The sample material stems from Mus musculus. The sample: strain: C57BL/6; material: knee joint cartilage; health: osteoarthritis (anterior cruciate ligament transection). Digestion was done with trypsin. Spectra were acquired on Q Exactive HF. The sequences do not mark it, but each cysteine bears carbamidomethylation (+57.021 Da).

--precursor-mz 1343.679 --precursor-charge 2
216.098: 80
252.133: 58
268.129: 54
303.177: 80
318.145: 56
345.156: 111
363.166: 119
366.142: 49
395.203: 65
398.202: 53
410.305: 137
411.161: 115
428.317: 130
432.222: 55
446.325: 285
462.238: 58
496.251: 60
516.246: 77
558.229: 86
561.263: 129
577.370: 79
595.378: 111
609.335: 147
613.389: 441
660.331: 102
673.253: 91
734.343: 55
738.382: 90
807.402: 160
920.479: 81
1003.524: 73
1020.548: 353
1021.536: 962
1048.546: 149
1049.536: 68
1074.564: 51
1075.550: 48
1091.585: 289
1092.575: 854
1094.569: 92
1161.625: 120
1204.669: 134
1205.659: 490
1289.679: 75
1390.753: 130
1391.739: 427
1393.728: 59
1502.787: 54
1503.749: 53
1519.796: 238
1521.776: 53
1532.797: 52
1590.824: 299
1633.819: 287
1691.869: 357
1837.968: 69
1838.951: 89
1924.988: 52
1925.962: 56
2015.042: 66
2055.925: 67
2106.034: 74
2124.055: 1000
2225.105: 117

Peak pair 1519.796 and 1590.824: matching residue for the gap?
The difference is 71.028, which corresponds to alanine (A), residue mass 71.037.

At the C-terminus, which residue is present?
R = arginine.

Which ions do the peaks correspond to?
y(3) +GYR (395.203), y(4) +T (496.251), y(5) +L (609.335), y(6) +Q(deam) (738.382), y(9) +PSV (1021.536), y(10) +A (1092.575), y(11) +I (1205.659), y(12) +W (1391.739), y(13) +Q (1519.796), y(14) +A (1590.824), y(15) +T (1691.869), y(16) +F (1838.951), y(17) +S (1925.962), y(19) +PT (2124.055), y(20) +T (2225.105), b(3) +FSQ (363.166), b(4) +V (462.238), b(6) +TP (660.331), y(9)-H2O (1003.524), y(10)-H2O (1074.564), y(10)-NH3 (1075.550), y(13)-NH3 (1502.787), y(19)-H2O (2106.034), b(3)-H2O (345.156), int SQ (216.098)

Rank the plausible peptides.
FSQVTPTSFTAQWIAPSVQ(deam)LTGYR
Probability: 0.95
Alternative assignments: -

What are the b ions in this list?
b3, b4 and b6.